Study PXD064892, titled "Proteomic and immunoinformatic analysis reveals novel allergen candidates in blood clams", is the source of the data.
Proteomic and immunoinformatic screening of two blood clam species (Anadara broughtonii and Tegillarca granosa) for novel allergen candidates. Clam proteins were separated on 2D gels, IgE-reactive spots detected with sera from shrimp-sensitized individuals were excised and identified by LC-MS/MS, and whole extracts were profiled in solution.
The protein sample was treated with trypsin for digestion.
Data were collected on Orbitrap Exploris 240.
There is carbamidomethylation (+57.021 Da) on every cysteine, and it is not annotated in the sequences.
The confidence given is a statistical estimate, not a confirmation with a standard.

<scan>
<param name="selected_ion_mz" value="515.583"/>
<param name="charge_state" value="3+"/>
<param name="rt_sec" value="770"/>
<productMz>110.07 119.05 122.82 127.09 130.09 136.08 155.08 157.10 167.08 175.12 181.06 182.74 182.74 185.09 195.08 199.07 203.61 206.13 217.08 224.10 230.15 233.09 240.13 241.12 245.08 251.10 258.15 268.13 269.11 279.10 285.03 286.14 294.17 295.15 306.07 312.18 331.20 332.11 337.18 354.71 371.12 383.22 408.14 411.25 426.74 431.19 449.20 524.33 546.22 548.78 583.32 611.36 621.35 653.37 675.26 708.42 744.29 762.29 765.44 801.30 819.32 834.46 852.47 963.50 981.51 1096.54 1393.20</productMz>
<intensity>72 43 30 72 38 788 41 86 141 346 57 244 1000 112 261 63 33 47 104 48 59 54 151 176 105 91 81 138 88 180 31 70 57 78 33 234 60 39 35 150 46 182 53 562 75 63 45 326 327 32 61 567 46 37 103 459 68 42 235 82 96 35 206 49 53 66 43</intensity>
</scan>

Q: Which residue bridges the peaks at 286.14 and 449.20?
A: The spacing of 163.06 matches tyrosine (Y), whose residue mass is 163.06.

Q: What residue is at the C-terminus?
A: Arginine (R)

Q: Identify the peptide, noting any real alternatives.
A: (me2)-QEYDESGPSIVHR - fairly high, 90%

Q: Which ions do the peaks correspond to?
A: {"136.08": "Y immonium", "611.36": "y_5", "411.25": "y_3", "708.42": "y_6", "175.12": "y_1", "546.22": "b_4-H2O", "524.33": "y_4", "765.44": "y_7", "312.18": "y_2", "852.47": "y_8", "383.22": "y_7++", "279.10": "int. YD", "354.71": "y_6++", "167.08": "int. PS-H2O", "268.13": "b_2-H2O", "185.09": "int. PS", "245.08": "int. DE", "217.08": "int. ES", "675.26": "b_5-H2O", "819.32": "b_7-H2O", "251.10": "int. YD-CO", "269.11": "b_2-NH3", "157.10": "b_1", "258.15": "a_2", "295.15": "y_2-NH3", "426.74": "y_8++", "127.09": "int. GP-CO", "110.07": "H immonium", "286.14": "b_2", "1096.54": "y_10", "431.19": "b_3-H2O", "199.07": "int. ES-H2O", "294.17": "y_2-H2O", "408.14": "int. EYD", "981.51": "y_9", "963.50": "y_9-H2O", "206.13": "y_3++", "449.20": "b_3", "762.29": "b_6-H2O", "155.08": "int. GP", "332.11": "int. DES", "834.46": "y_8-H2O", "548.78": "y_10++"}

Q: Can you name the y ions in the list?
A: y1, y2, y3, y4, y5, y6, y7, y8, y9 and y10.